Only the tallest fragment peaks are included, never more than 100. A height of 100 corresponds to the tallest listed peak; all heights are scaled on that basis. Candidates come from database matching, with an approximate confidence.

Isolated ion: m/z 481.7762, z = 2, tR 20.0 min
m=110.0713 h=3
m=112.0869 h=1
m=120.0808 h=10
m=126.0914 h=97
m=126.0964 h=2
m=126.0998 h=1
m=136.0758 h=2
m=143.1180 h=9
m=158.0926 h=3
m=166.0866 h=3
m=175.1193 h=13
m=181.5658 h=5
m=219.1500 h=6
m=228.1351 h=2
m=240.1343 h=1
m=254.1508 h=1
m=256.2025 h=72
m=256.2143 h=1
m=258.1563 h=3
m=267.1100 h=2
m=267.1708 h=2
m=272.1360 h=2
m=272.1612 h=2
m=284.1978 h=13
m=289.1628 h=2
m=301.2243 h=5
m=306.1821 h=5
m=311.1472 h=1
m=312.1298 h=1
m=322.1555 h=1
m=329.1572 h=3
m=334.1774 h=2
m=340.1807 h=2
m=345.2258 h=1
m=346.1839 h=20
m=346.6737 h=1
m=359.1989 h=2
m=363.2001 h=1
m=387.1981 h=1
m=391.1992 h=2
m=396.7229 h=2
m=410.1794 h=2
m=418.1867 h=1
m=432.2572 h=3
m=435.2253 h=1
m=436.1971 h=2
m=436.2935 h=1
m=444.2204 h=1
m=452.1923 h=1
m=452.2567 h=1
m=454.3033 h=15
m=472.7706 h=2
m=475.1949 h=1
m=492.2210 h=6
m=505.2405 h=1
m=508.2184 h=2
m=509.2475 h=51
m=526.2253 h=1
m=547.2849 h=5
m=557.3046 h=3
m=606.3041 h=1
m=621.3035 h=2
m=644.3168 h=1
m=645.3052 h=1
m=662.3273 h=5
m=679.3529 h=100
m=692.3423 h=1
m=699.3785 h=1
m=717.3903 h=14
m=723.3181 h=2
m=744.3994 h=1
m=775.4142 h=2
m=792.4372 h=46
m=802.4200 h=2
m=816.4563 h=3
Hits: {"K[+42.0106]LK[+42.0106]YGNR": "moderate, 80%", "K[+42.0106]IK[+42.0106]YGNR": "very low, 10%"}
The sequence fits with Ile and with Leu.
Neutral mass: 961.538 Da
Labelled peaks (best match):
| m/z | ion |
|---|---|
| 679.3529 | y5 |
| 126.0914 | imm. K(ac)-17 |
| 256.2025 | a2 |
| 509.2475 | y4 |
| 792.4372 | y6 |
| 346.1839 | y3 |
| 454.3033 | b3 |
| 284.1978 | b2 |
| 175.1193 | y1 |
| 143.1180 | a1 |
| 492.2210 | y4-17 |
| 662.3273 | y5-17 |
| 306.1821 | internal K[+42.0106]Y-28 |
| 158.0926 | y1-17 |
| 329.1572 | y3-17 |
| 267.1708 | b2-17 |
| 775.4142 | y6-17 |
| 136.0758 | imm. Y |
| 272.1360 | y2-17 |
| 334.1774 | internal K[+42.0106]Y |
| 391.1992 | internal K[+42.0106]YG |
| 396.7229 | y6^2+ |
| 289.1628 | y2 |
| 340.1807 | y5^2+ |
| 472.7706 | parent-18^2+ |
| 112.0869 | imm. R-17 |
| 436.2935 | b3-18 |
| 505.2405 | internal K[+42.0106]YGN |

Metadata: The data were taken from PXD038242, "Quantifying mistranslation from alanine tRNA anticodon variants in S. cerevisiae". The sample analysed here came from Saccharomyces cerevisiae. Experimental condition: material: cells; medium: medium lacking leucine and uracil. The proteins had been digested by trypsin. Fragmentation was carried out by HCD, with Orbitrap Eclipse as the instrument.